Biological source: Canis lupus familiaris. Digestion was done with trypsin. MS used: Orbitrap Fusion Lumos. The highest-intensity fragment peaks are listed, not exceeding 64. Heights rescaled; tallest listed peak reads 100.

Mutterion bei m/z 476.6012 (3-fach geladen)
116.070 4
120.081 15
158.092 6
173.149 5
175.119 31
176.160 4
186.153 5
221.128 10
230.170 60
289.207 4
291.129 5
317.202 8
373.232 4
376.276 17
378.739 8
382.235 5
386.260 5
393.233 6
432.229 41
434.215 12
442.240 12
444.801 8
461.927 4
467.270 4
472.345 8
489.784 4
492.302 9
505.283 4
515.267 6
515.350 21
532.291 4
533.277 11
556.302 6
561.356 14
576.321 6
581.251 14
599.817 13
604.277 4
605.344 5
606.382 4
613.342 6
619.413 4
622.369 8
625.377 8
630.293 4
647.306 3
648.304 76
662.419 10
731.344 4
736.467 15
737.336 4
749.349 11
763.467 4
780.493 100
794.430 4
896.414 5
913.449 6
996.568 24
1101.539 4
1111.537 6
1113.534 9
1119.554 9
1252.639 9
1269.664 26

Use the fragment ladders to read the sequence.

The precursor's neutral mass is 1426.782 Da, given m/z 476.6012 and charge 3+.

y-ion ladder, read starting at the C-terminus, from H2O plus a proton (19.018):
y1 175.119: +156.101 = R
y 780.493: +605.374 = residues left unassigned
y 996.568: +216.075 = possibly C + L/I, or D + T, or E + S (order not shown)
MH+ minus the last y ion: 431.22 = possibly A + M, or C + V, or D + S, after taking off the terminal +229.16 (order not shown)

b fragments, read from the N-terminus, starting with one proton (1.007):
b1 317.202: +316.195 = S with the terminal +229.16
b2 432.229: +115.027 = D
b3 533.277: +101.048 = T
b4 648.304: +115.027 = D
b5 749.349: +101.045 = T
b6 896.414: +147.065 = F
MH+ less water exceeds the last b ion by 513.36, corresponding to possibly K(+229.16) + R (order not shown)

Between the cleavages of b 896.414 and y 175.119, by the precursor mass: 357.26 = K(+229.16)

The matching sequence is [+229.1629]-SDTDTFK[+229.1629]R, which has a calculated mass of 1426.782 Da.

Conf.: 99%
Matched peaks: 175.12: y1 +R | 780.49: y4 +TFK[+229.1629] | 996.57: y6 +TD | 556.30: y7(2+) +D | 317.20: b1 +[+229.1629]-S | 432.23: b2 +D | 533.28: b3 +T | 648.30: b4 +D | 749.35: b5 +T | 896.41: b6 +F | 158.09: y1-17 | 515.35: y2-17 | 662.42: y3-17 | 763.47: y4-17 | 382.24: y4-17(2+) | 489.78: y6-18(2+) | 515.27: b3-18 | 630.29: b4-18 | 731.34: b5-18 | 289.21: a1 | 505.28: a3 | 606.38: internal TFK[+229.1629] | 120.08: F immonium | 230.17: tag ion